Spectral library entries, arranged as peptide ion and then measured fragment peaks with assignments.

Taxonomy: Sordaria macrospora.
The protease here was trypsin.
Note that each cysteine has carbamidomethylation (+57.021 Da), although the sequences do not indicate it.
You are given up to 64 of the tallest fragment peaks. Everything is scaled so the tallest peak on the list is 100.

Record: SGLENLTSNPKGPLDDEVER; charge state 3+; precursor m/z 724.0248
    171.112   3 internal-GL
    175.119   12 y1
    200.139   5 internal-NL-CO
    202.081   2 internal-SN
    213.123   5
    215.139   4 internal-LT
    226.082   2 internal-EN-H2O
    226.154   29 internal-PK
    228.134   6 internal-NL
    240.134   3 b3-H2O
    243.133   10 internal-LE
    244.092   6 internal-EN
    258.145   22 b3
    301.787   3
    329.183   3 internal-NLT
    339.162   2 internal-LEN-H2O
    357.176   7 internal-LEN
    359.189   2 a4
    371.118   2
    387.186   7 b4
    403.230   4 y3
    410.206   2
    438.198   2
    456.209   9
    466.188   3
    483.229   2 b5-H2O
    484.203   15 b5-NH3
    512.245   2
    528.281   2
    532.275   13 y4
    569.289   4
    579.801   2
    597.289   4 b6-NH3
    614.308   7 b6
    628.321   11
    641.340   4
    647.301   19 y5
    685.339   3
    698.355   2
    728.352   3 y13++
    728.860   12
    742.379   2
    762.325   11 y6
    770.389   3
    779.380   23
    835.410   6 y15++
    835.921   18
    883.925   3 y16-NH3++
    892.942   25
    948.447   10 y17-NH3++
    956.961   6 y17++
    957.467   26
    972.460   32 y8
    1018.518   3
    1029.477   100 y9
    1157.581   3 y10
    1158.574   5
    1254.635   78 y11
    1369.658   3
    1383.588   2
    1438.639   2
    1456.714   3
    1556.749   62 y14
    1783.874   41 y16
ID confidence: 0.99

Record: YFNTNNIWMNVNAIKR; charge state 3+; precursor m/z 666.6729
    157.134   2
    159.092   38 imm(W)
    171.150   2
    175.119   15 y1
    185.165   2
    187.108   4
    187.144   5
    201.124   2
    216.098   13 internal-NT
    225.098   3
    229.093   7 internal-NN
    258.160   2
    262.119   2 internal-FN
    283.144   62 a2
    303.213   4 y2
    311.138   13 b2
    330.141   4 internal-NTN
    359.028   6
    373.168   2
    391.200   2
    427.158   4
    444.183   10 internal-NTNN
    473.268   5 y8++
    487.335   5 y4
    493.264   2
    512.242   5
    540.242   5
    557.269   8
    566.309   10 y9++
    586.814   2
    601.379   25 y5
    622.849   2 y10++
    673.418   4
    679.876   2 y11++
    685.858   2
    687.302   2
    700.446   10 y6
    720.262   2
    736.891   4 y12++
    737.285   4 b6-NH3
    754.320   3 b6
    787.411   6 y13++
    797.459   7 y7-NH3
    814.489   41 y7
    827.406   2
    835.921   8 y14-NH3++
    838.497   2
    843.523   6
    844.432   10 y14++
    850.378   5 b7-NH3
    858.454   4
    867.405   3 b7
    917.959   2 y15++
    928.505   7 y8-NH3
    945.533   52 y8
    954.460   3
    1082.010   2
    1114.588   14 y9-NH3
    1131.607   100 y9
    1244.696   10 y10
    1295.653   3
    1358.750   7 y11
    1472.762   2 y12
    2048.975   4
ID confidence: 0.99

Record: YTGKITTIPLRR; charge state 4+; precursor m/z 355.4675
    112.087   2 imm(R-NH3)
    119.049   11
    129.102   44
    136.076   100 imm(Y)
    147.044   4
    159.077   2 internal-TG
    169.097   2
    175.119   13 y1
    186.124   16 internal-GK
    187.145   6 internal-IT-CO
    192.102   13
    197.165   3
    202.086   1
    203.103   1 internal-TT
    215.139   2 internal-IT
    237.124   8 a2
    261.155   3
    262.670   1 y4-NH3++
    265.118   1 b2
    269.160   1 internal-TGK-H2O
    281.197   2
    287.171   3 internal-TGK
    298.176   5
    299.208   1 internal-GKI
    327.726   3 y5++
    337.260   1
    366.577   2 y9+++
    367.247   1 internal-PLR
    372.263   1
    378.248   6 y6++
    382.245   1
    400.256   4 internal-TGKI
    476.309   3 y8-H2O++
    524.333   13 y4-NH3
    541.357   34 y4
    577.872   6 y10++
    584.342   1
    602.352   1
    630.391   1
    682.422   2
    700.431   1
    738.456   2 y6-NH3
    755.489   2 y6
    795.504   1
    837.527   8
    839.513   1 y7-NH3
    856.537   42 y7
    969.620   56 y8
    1097.713   7 y9
    1153.750   4
ID confidence: 0.99

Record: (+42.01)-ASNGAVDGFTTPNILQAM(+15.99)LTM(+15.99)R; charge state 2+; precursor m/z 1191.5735
    175.119   3 y1
    202.082   3 internal-SN
    285.119   7
    297.117   4 b3-H2O
    313.112   3
    315.128   8 b3
    322.153   3 y2
    354.140   3 b4-H2O
    372.151   95 b4
    398.165   5
    412.184   6
    423.201   7 y3
    425.176   10 b5-H2O
    426.160   11 b5-NH3
    428.286   3
    429.209   6
    443.187   100 b5
    524.244   3 b6-H2O
    525.227   3 b6-NH3
    527.210   3
    536.284   6 y4
    542.256   30 b6
    601.261   3
    619.323   3 y5-CH4SO
    639.272   5 b7-H2O
    683.319   6 y5
    690.356   10 y6-CH4SO
    714.307   16 b8
    731.310   4
    754.356   10 y6
    818.408   13
    867.505   3
    882.417   12 y7
    883.407   4
    931.498   16 y8-CH4SO
    995.486   10
    1125.566   4
    1255.684   72 y11-CH4SO
    1292.729   4
    1293.710   7
    1302.621   4
    1319.680   61 y11
    1356.738   12
    1357.722   16
    1388.680   3
    1393.750   8
    1394.765   14
    1420.708   11
    1421.735   18
    1457.767   24 y13-CH4SO
    1521.751   10
    1522.763   23
    1598.851   8
    1605.830   5
    1662.860   15
    1712.884   4
    1713.875   13
    1726.847   8
    1776.894   4 y16-CH4SO
    1777.877   21
    1812.953   3
    1839.862   3
    1840.853   10
    1875.929   4
ID confidence: 0.99

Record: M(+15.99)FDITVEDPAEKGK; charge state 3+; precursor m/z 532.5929
    120.081   20 imm(F)
    129.102   40 y1-H2O
    130.086   13 y1-NH3
    136.076   28
    141.102   8 internal-PA-CO
    147.113   12 y1
    159.092   12
    159.113   14
    169.097   6 internal-PA
    173.128   18 internal-TV-CO
    175.072   6
    175.122   5
    183.113   6 internal-TV-H2O
    185.092   8
    187.145   6 internal-IT-CO
    200.139   23
    201.124   22 internal-TV
    203.121   8
    204.134   9 y2
    215.140   6 internal-IT
    227.065   9 internal-ED-H2O
    229.118   9 internal-DI
    233.164   13
    240.134   8
    245.076   8 internal-ED
    258.144   7 y5-NH3++
    267.116   23 a2
    295.111   18 b2
    298.140   12 internal-PAE
    306.179   6 y6-H2O++
    315.185   41 y6++
    330.167   8 internal-DIT
    332.229   15 y3
    410.138   25 b3
    426.234   11 internal-PAEK
    443.270   7
    459.226   7 b4-CH4SO
    461.273   14 y4
    495.228   7 a4
    501.266   7
    523.220   11 b4
    560.267   11
    581.309   5
    606.260   17 b5-H2O
    611.348   7 y6-H2O
    619.341   8
    624.266   10 b5
    629.362   100 y6
    641.331   5
    659.338   12 b6-CH4SO
    707.406   5
    744.387   26 y7
    748.430   13
    750.372   11
    801.397   9
    836.456   15
    849.432   6
    855.422   11 y8-H2O
    861.508   8
    873.429   28 y8
    877.448   7
    878.435   6
    972.500   11 y9
    1073.548   8 y10
ID confidence: 0.99

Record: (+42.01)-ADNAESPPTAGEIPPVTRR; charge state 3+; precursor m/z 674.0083
    175.119   9 y1
    185.056   5
    186.087   2 internal-NA
    187.144   7
    200.139   6
    215.139   5
    227.139   4
    229.081   8 b2
    256.093   5
    298.103   11
    301.114   3 internal-DNA
    313.188   2
    315.129   6 a3
    325.114   3 b3-H2O
    343.125   27 b3
    344.183   2
    363.224   6 y6++
    367.126   2
    385.135   14
    396.154   2 b4-H2O
    413.128   8
    414.161   22 b4
    423.129   3
    459.146   27
    464.264   9
    526.176   4 b5-NH3
    543.204   3 b5
    551.330   2 internal-PPVTR
    553.263   5 internal-PPTAGE
    560.766   5
    598.840   3 y11++
    609.306   2
    617.842   3
    647.367   20 y12++
    666.344   4
    680.336   3
    686.886   4 y13-H2O++
    687.379   14 y13-NH3++
    695.893   90 y13++
    708.415   9 y6-NH3
    725.442   13 y6
    730.407   5 y14-H2O++
    739.408   100 y14++
    759.421   2
    760.427   6
    785.917   2
    794.929   26 y15-H2O++
    795.421   6 y15-NH3++
    803.932   69 y15++
    821.445   3
    838.533   4 y7
    839.448   27 y16++
    889.466   3
    894.428   3
    896.476   5 y17++
    945.470   6 y18-NH3++
    1002.549   3
    1007.552   3
    1120.528   12
    1132.607   4
    1216.661   5
    1275.698   3
    1293.720   3 y12
    1774.892   3 y17-NH3
ID confidence: 0.99